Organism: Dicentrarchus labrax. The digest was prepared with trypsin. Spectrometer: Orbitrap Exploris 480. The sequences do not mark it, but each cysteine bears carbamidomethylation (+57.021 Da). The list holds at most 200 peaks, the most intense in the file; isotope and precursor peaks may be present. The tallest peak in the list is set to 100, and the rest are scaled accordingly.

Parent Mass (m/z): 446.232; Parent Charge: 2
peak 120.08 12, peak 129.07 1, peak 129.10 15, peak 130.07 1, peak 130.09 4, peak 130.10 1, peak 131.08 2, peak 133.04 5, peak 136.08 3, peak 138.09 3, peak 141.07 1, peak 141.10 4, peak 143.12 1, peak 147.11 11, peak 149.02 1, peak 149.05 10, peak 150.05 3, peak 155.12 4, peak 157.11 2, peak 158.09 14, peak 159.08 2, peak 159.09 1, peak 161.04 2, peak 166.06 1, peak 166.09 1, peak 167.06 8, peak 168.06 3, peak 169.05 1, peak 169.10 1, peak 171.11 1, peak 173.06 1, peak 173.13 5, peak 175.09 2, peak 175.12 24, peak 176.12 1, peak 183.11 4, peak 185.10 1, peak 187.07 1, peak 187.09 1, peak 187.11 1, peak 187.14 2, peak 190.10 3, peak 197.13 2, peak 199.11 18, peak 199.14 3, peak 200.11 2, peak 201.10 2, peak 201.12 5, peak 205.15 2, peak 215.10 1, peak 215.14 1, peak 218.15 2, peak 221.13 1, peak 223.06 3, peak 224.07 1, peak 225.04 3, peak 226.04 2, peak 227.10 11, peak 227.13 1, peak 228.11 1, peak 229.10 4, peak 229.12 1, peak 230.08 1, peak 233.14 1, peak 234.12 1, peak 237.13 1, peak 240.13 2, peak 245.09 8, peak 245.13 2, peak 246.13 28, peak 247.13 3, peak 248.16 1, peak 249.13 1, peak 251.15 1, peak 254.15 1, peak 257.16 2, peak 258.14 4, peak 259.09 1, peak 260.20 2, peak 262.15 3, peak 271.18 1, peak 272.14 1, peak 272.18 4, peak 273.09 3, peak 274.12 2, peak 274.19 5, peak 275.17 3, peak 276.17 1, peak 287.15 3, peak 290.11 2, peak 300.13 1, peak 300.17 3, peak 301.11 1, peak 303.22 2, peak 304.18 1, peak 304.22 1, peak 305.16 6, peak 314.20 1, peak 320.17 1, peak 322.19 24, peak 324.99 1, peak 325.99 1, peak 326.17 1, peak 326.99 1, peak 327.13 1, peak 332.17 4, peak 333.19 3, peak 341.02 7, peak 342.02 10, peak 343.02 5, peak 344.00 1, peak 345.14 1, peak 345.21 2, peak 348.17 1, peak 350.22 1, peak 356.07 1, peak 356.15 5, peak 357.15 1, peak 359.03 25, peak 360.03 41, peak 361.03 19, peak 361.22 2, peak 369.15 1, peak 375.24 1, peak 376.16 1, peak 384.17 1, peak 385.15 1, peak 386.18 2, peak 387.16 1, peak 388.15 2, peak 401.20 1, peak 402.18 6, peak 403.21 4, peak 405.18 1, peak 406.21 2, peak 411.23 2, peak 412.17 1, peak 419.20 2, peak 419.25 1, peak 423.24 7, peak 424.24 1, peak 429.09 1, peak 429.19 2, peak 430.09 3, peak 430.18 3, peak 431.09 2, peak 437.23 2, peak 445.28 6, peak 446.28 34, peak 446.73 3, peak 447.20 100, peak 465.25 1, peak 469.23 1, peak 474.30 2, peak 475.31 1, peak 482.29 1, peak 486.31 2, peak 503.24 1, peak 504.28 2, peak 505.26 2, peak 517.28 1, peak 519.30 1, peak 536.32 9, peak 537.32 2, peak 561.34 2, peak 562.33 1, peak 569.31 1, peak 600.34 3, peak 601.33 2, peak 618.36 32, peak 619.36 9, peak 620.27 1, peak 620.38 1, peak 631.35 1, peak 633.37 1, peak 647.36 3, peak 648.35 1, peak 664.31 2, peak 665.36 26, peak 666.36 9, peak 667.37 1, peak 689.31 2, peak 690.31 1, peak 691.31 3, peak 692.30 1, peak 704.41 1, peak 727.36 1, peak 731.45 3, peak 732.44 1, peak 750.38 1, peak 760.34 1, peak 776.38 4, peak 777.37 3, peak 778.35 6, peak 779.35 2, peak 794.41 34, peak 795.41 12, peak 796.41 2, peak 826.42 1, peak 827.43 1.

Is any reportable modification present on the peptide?
No, nothing to report.

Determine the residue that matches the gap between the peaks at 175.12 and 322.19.
They sit 147.07 apart, and that matches phenylalanine (F) (residue mass 147.07).

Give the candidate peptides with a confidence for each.
PEEITFR (very high)

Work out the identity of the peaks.
120.08: imm(F), 157.11: y1-18, 158.09: y1-17, 175.12: y1, 176.12: y1+i, 199.11: a2, 200.11: a2+i, 227.10: b2, 304.18: y2-18, 305.16: y2-17, 322.19: y2, 356.15: b3, 357.15: b3+i, 406.21: y3-17, 423.24: y3, 424.24: y3+i, 469.23: b4, 519.30: y4-17, 536.32: y4, 537.32: y4+i, 647.36: y5-18, 665.36: y5, 666.36: y5+i, 667.37: y5+2i, 794.41: y6, 795.41: y6+i, 796.41: y6+2i

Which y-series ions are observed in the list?
y1, y2, y3, y4, y5 and y6.

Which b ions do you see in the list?
b2, b3 and b4.

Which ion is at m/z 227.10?
That peak, m/z 227.10, is b2: the first 2 residues (PE), charge 1+.